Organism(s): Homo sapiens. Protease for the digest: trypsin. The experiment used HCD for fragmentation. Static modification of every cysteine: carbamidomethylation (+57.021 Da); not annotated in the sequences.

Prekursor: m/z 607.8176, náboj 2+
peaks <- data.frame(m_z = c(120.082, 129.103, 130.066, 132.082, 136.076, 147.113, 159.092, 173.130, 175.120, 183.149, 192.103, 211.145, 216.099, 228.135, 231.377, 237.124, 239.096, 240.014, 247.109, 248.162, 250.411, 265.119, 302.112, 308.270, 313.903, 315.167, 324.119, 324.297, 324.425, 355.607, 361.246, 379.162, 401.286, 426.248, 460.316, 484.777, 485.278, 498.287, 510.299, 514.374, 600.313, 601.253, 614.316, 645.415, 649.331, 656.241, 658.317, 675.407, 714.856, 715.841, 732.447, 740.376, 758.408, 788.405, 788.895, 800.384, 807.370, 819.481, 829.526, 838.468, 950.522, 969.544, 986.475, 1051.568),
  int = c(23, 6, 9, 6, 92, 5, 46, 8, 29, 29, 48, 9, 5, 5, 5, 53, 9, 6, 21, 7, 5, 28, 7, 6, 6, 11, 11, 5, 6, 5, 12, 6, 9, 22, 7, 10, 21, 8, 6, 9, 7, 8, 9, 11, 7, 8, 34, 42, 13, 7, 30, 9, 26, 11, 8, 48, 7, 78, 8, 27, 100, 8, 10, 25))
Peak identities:
mz,ion
136.076,Imm-Y
175.120,y1
237.124,a2
247.109,b2-H2O
265.119,b2
401.286,y3
514.374,y4
645.415,y5
732.447,y6
819.481,y7
950.522,y8
1051.568,y9
Candidate: YTMSSMLLLR
Est. probability: 0.99
Mods: none
Monoisotopic mass: 1213.6199 Da
Precursor mass error: +0.6 ppm
Cleavages seen: 8 of 9
Organism: Homo sapiens
Neutral mass: 1213.621 Da